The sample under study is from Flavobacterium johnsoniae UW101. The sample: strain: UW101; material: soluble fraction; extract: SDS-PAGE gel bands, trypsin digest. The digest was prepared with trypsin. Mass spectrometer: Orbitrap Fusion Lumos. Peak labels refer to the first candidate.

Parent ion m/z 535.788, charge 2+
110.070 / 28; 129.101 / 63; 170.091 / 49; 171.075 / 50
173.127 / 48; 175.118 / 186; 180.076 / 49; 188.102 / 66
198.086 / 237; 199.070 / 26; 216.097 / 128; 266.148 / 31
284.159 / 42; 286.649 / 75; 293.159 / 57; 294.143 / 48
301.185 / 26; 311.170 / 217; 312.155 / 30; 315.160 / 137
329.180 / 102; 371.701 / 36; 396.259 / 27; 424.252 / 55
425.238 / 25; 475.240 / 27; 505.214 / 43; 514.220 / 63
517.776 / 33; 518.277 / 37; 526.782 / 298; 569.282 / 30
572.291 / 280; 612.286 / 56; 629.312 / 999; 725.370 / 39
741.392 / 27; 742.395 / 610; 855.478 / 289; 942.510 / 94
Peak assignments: 175.118 is y1 | 475.240 is y3 | 572.291 is y4 | 286.649 is y4^2 | 629.312 is y5 | 315.160 is y5^2 | 742.395 is y6 | 371.701 is y6^2 | 855.478 is y7 | 942.510 is y8 | 216.097 is b2 | 329.180 is b3 | 612.286 is y5-NH3 | 725.370 is y6-NH3 | 198.086 is b2-H2O | 199.070 is b2-NH3 | 311.170 is b3-H2O | 312.155 is b3-NH3 | 424.252 is b4-H2O | 425.238 is b4-NH3 | 741.392 is b7-H2O | 188.102 is a2 | 301.185 is a3 | 526.782 is p-H2O^2 | 110.070 is Imm-H
Likeliest peptide: QSILGPYHR [99%]
Modified residues: none
Molecular formula: C48H75N15O13
Monoisotopic mass: 1069.5669 Da
Intensity explained: 86%
Bonds covered: 7 of 8
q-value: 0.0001
From protein: AAA ATPase (Fjoh_3041, A5FFF1)
Protein's organism: Flavobacterium johnsoniae
Precursor neutral mass: 1069.561 Da
Order not shown by the fragments: Y7-H8